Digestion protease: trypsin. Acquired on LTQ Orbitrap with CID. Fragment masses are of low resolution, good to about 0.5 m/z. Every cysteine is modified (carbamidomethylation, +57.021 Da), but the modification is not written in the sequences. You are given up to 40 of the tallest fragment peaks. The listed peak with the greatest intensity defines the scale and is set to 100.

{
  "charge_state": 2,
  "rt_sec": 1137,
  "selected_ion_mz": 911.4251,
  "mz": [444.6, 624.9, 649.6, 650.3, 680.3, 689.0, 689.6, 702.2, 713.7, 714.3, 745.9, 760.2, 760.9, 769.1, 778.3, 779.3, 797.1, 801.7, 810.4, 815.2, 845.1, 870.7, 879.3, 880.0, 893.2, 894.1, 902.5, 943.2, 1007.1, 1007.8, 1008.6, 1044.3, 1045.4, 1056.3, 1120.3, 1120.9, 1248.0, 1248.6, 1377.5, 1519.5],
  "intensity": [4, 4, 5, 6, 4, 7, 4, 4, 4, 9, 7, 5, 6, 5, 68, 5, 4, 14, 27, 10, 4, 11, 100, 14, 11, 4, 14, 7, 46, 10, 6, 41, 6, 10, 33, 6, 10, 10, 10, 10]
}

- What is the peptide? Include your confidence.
    SDEIEKINDQAM[Oxidation]EQR (0.99)

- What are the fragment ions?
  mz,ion
624.9,y10++
650.3,y5
680.3,y11-H2O++
702.2,b6
745.9,y12++
778.3,y6
779.3,y6 M+1
797.1,b7-H2O
810.4,y13++
815.2,b7
893.2,y7
894.1,y7 M+1
902.5,parent-H2O++
1007.1,y8
1044.3,b9
1045.4,b9 M+1
1120.3,y9
1248.6,y10
1377.5,y11
1519.5,b13

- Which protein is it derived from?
  DNA gyrase subunit A (gyrA, A0A2T5IIJ2), residues 2 to 16.

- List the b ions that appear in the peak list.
  b6, b7, b9 and b13.